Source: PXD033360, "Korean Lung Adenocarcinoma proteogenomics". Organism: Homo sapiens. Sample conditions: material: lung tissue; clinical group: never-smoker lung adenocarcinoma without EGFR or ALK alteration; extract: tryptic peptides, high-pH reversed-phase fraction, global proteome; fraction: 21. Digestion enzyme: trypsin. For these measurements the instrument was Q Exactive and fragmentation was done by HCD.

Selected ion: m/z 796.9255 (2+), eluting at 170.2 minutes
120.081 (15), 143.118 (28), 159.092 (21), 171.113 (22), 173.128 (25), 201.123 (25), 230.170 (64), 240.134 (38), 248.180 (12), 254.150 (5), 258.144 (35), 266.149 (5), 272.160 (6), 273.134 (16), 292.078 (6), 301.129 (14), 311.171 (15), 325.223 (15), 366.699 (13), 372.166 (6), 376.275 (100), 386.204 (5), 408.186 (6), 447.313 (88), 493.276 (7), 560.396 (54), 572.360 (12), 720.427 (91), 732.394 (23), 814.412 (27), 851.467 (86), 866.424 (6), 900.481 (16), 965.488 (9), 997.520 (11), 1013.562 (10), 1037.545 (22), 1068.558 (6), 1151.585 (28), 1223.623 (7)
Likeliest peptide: GISLANWMC[Carbamidomethyl]LAK[TMT6plex]
Estimated probability: 0.99
Alternative assignments: none close
Theoretical neutral mass: 1591.8417 Da | Share of listed intensity explained: 79% | Protein match: Lysozyme C (LYZ, P61626) | Residues: 40-51 | Protein's organism: Homo sapiens
Assignments: 376.275 y1, 447.313 y2, 560.396 y3, 720.427 y4, 851.467 y5, 1037.545 y6, 1151.585 y7, 171.113 b2, 258.144 b3, 240.134 b3-H2O, 143.118 a2, 173.128 int. IS-CO, 201.123 int. IS, 254.150 int. SLA-H2O, 272.160 int. SLA, 273.134 int. NW-CO, 292.078 int. MC[Carbamidomethyl], 301.129 int. NW, 372.166 int. ANW, 386.204 int. SLAN, 159.092 Imm-W, 230.170 cleaved tag